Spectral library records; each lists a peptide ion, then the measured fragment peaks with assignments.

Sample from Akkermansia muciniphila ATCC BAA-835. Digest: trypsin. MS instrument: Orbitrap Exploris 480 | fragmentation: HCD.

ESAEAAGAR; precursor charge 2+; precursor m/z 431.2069
mass=102.055 rel=38 assignment=a1+
mass=102.062 rel=3
mass=104.017 rel=22
mass=115.087 rel=3
mass=126.056 rel=6
mass=129.102 rel=18
mass=130.087 rel=5
mass=131.082 rel=4 assignment=int. SA-CO
mass=147.059 rel=6
mass=147.112 rel=11
mass=155.082 rel=5
mass=158.093 rel=4 assignment=y1-NH3+
mass=159.077 rel=6 assignment=int. SA
mass=171.078 rel=10
mass=173.092 rel=18 assignment=int. AE-CO
mass=175.119 rel=21 assignment=y1+
mass=187.612 rel=4 assignment=y4++
mass=189.087 rel=11 assignment=a2+
mass=199.071 rel=15 assignment=b2-H2O+
mass=201.087 rel=36 assignment=int. AE
mass=215.142 rel=4
mass=217.084 rel=7 assignment=b2+
mass=224.102 rel=14
mass=242.114 rel=3
mass=246.127 rel=11
mass=252.099 rel=5
mass=257.164 rel=4
mass=270.110 rel=10 assignment=b3-H2O+
mass=272.126 rel=8 assignment=int. AEA
mass=286.151 rel=6 assignment=y3-NH3+
mass=288.118 rel=4 assignment=b3+
mass=303.177 rel=35 assignment=y3+
mass=330.689 rel=6
mass=343.217 rel=3
mass=357.191 rel=3 assignment=y4-NH3+
mass=374.214 rel=60 assignment=y4+
mass=374.269 rel=4
mass=386.206 rel=5
mass=395.214 rel=3
mass=399.151 rel=15 assignment=b4-H2O+
mass=414.254 rel=6
mass=422.219 rel=9
mass=422.713 rel=6
mass=445.251 rel=100 assignment=y5+
mass=457.289 rel=4
mass=470.191 rel=5 assignment=b5-H2O+
mass=472.234 rel=3
mass=532.276 rel=4
mass=547.288 rel=7
mass=556.281 rel=23 assignment=y6-H2O+
mass=574.294 rel=45 assignment=y6+
mass=585.326 rel=4
mass=586.333 rel=16
mass=587.334 rel=17
mass=645.331 rel=43 assignment=y7+
mass=645.468 rel=3
mass=660.364 rel=18
mass=661.377 rel=4
mass=686.396 rel=11
mass=714.365 rel=8
mass=732.361 rel=16 assignment=y8+
mass=739.410 rel=4
mass=740.410 rel=25
mass=789.417 rel=4
Match confidence: high, 99%

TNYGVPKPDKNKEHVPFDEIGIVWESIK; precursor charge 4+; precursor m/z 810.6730
mass=104.053 rel=7
mass=110.071 rel=15 assignment=immonium H
mass=129.066 rel=9
mass=129.102 rel=19 assignment=y1-H2O+
mass=136.075 rel=7 assignment=immonium Y
mass=143.118 rel=9 assignment=int. IG-CO
mass=147.113 rel=8 assignment=y1+
mass=159.091 rel=9 assignment=immonium W
mass=171.113 rel=11 assignment=int. IG
mass=216.096 rel=50 assignment=b2+
mass=226.155 rel=20 assignment=int. PK
mass=244.108 rel=23
mass=272.172 rel=10
mass=347.229 rel=15 assignment=y3+
mass=360.155 rel=8 assignment=int. PFD
mass=379.160 rel=8 assignment=b3+
mass=381.214 rel=8 assignment=y6++
mass=419.157 rel=10 assignment=b4-NH3+
mass=436.183 rel=16 assignment=b4+
mass=476.272 rel=15 assignment=y4+
mass=489.195 rel=14 assignment=int. PFDE
mass=507.258 rel=8 assignment=a5+
mass=518.223 rel=7 assignment=b5-NH3+
mass=535.250 rel=10 assignment=b5+
mass=587.322 rel=13 assignment=y10++
mass=662.351 rel=63 assignment=y5+
mass=665.369 rel=6
mass=732.698 rel=13 assignment=b19+++
mass=746.898 rel=14
mass=761.418 rel=71 assignment=y6+
mass=766.903 rel=16 assignment=y13++
mass=767.402 rel=17 assignment=y13++ isotope
mass=789.404 rel=10 assignment=b21+++
mass=831.419 rel=16
mass=845.939 rel=7 assignment=b15-NH3++
mass=854.446 rel=27 assignment=b15++
mass=874.499 rel=20 assignment=y7+
mass=888.465 rel=9
mass=902.482 rel=11 assignment=y23+++
mass=909.472 rel=7
mass=916.471 rel=11
mass=925.485 rel=7
mass=931.525 rel=100 assignment=y8+
mass=948.486 rel=10
mass=954.500 rel=8 assignment=y25+++
mass=955.190 rel=9
mass=990.999 rel=9
mass=1008.851 rel=7 assignment=y26+++
mass=1009.186 rel=20 assignment=y26+++ isotope
mass=1034.026 rel=9 assignment=b18++
mass=1044.608 rel=12 assignment=y9+
mass=1076.541 rel=12
mass=1090.036 rel=9 assignment=b19-NH3++
mass=1090.524 rel=7
mass=1098.547 rel=47 assignment=b19++
mass=1126.635 rel=10
mass=1127.631 rel=11
mass=1155.590 rel=13
mass=1173.638 rel=15 assignment=y10+
mass=1175.593 rel=11
mass=1183.597 rel=27 assignment=b21++
mass=1184.094 rel=43 assignment=b21++ isotope
mass=1240.642 rel=17 assignment=y21++
mass=1532.793 rel=11 assignment=y13+
Match confidence: high, 99%

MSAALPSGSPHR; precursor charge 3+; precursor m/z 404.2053
mass=102.055 rel=4
mass=104.053 rel=22 assignment=immonium M
mass=110.071 rel=6 assignment=immonium H
mass=129.102 rel=8
mass=136.075 rel=30
mass=146.063 rel=5
mass=147.113 rel=3
mass=157.096 rel=3
mass=157.133 rel=3
mass=158.092 rel=3 assignment=y1-NH3+
mass=159.076 rel=7
mass=169.133 rel=6
mass=175.119 rel=24 assignment=y1+
mass=180.105 rel=7
mass=183.112 rel=3
mass=183.150 rel=4
mass=185.092 rel=7
mass=191.085 rel=8 assignment=a2+
mass=193.097 rel=100
mass=197.130 rel=5
mass=201.124 rel=4
mass=205.119 rel=3 assignment=y3++
mass=211.145 rel=4
mass=219.080 rel=5 assignment=b2+
mass=221.092 rel=37
mass=230.113 rel=20 assignment=int. SAA
mass=272.107 rel=4 assignment=b3-H2O+
mass=290.116 rel=4 assignment=b3+
mass=303.640 rel=4
mass=315.203 rel=4
mass=333.157 rel=3 assignment=a4+
mass=341.193 rel=4
mass=342.178 rel=8
mass=350.134 rel=19
mass=355.222 rel=18
mass=358.164 rel=4
mass=359.204 rel=68
mass=360.201 rel=5
mass=361.155 rel=3 assignment=b4+
mass=369.188 rel=29 assignment=y7++
mass=381.190 rel=3
mass=385.255 rel=5
mass=386.193 rel=7
mass=395.709 rel=4
mass=409.231 rel=9 assignment=y3+
mass=425.727 rel=3 assignment=y8++
mass=428.274 rel=3
mass=458.272 rel=45
mass=496.270 rel=2
mass=513.310 rel=6
mass=524.283 rel=6
mass=540.314 rel=5
mass=553.281 rel=9 assignment=y5+
mass=569.304 rel=12
mass=587.314 rel=96
mass=612.380 rel=7
mass=623.352 rel=4
mass=640.314 rel=20 assignment=y6+
mass=650.299 rel=3
mass=679.342 rel=3
mass=709.441 rel=6
mass=710.379 rel=7
mass=719.357 rel=5 assignment=y7-H2O+
mass=737.369 rel=48 assignment=y7+
Match confidence: high, 99%

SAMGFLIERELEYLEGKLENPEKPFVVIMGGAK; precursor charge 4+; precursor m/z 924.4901
mass=104.053 rel=37 assignment=immonium M
mass=120.081 rel=6 assignment=immonium F
mass=129.102 rel=69 assignment=y1-H2O+
mass=131.081 rel=31 assignment=a2+
mass=136.076 rel=19 assignment=immonium Y
mass=147.113 rel=7 assignment=y1+
mass=159.076 rel=22 assignment=b2+
mass=217.133 rel=9 assignment=int. PF-CO
mass=227.102 rel=7 assignment=int. PE
mass=245.095 rel=6
mass=245.129 rel=11 assignment=int. PF
mass=332.193 rel=10 assignment=y4+
mass=344.197 rel=7 assignment=int. PFV
mass=347.138 rel=10 assignment=b4+
mass=355.198 rel=14 assignment=int. PEK
mass=463.233 rel=14 assignment=y5+
mass=466.212 rel=8 assignment=a5+
mass=494.204 rel=7 assignment=b5+
mass=509.792 rel=39 assignment=y10++
mass=573.840 rel=14 assignment=y11++
mass=576.319 rel=14 assignment=y6+
mass=675.386 rel=22 assignment=y7+
mass=686.887 rel=9 assignment=y13++
mass=688.847 rel=11 assignment=b12++
mass=743.910 rel=9 assignment=y14++
mass=770.386 rel=10 assignment=b13++
mass=770.878 rel=6
mass=774.451 rel=24 assignment=y8+
mass=808.432 rel=7 assignment=y15++
mass=864.972 rel=14 assignment=y16++
mass=884.969 rel=10 assignment=y31++++
mass=885.218 rel=21 assignment=y31++++ isotope
mass=885.468 rel=22 assignment=y31++++ 2nd isotope
mass=896.485 rel=7
mass=920.232 rel=8 assignment=precursor-NH3++++
mass=920.481 rel=10 assignment=precursor-NH3++++ isotope
mass=921.517 rel=13 assignment=y9+
mass=929.519 rel=7
mass=957.530 rel=24 assignment=y18++
mass=992.526 rel=8 assignment=y26+++
mass=1018.574 rel=100 assignment=y10+
mass=1022.052 rel=27 assignment=y19++
mass=1025.529 rel=6
mass=1030.221 rel=15 assignment=y27+++
mass=1040.543 rel=7 assignment=b18++
mass=1067.914 rel=21 assignment=y28+++
mass=1078.594 rel=14 assignment=y20++
mass=1105.068 rel=7 assignment=b19++
mass=1116.936 rel=10 assignment=y29+++
mass=1130.596 rel=10
mass=1134.558 rel=7 assignment=b10+
mass=1135.941 rel=39 assignment=y30+++
mass=1146.669 rel=9 assignment=y11+
mass=1160.127 rel=9 assignment=y21++
mass=1162.092 rel=18 assignment=b20++
mass=1179.619 rel=18 assignment=y31+++
mass=1194.628 rel=6
mass=1224.640 rel=6 assignment=y22++
mass=1247.652 rel=8 assignment=b11+
mass=1275.133 rel=21 assignment=b22++
mass=1339.184 rel=18 assignment=b23++
mass=1372.770 rel=9 assignment=y13+
mass=1376.690 rel=18 assignment=b12+
mass=1539.750 rel=8 assignment=b13+
Match confidence: high, 99%